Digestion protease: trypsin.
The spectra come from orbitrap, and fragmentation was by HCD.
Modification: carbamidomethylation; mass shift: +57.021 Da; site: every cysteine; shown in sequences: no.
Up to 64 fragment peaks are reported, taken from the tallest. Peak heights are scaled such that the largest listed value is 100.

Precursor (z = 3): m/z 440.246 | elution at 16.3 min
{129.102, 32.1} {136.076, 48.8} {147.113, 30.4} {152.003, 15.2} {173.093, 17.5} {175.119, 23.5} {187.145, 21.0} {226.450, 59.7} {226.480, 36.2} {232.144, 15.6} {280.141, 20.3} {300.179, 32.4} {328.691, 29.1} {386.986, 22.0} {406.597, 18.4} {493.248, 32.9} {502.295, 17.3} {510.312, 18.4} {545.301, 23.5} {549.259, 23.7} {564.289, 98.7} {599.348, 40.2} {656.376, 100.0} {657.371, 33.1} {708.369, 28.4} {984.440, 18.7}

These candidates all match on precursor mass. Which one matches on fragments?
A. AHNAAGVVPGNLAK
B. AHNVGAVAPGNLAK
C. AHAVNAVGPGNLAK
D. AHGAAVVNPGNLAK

C. b and y ions matched to peaks: 4 for A, 4 for B, 9 for C and 4 for D.

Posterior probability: 0.99
Peaks accounted for:
y1+: 147.113
y5+: 502.295
y6+: 599.348
y6++: 300.179
y7+: 656.376
y7++: 328.691
b3+: 280.141
b5+: 493.248
b6+: 564.289
y1-H2O+: 129.102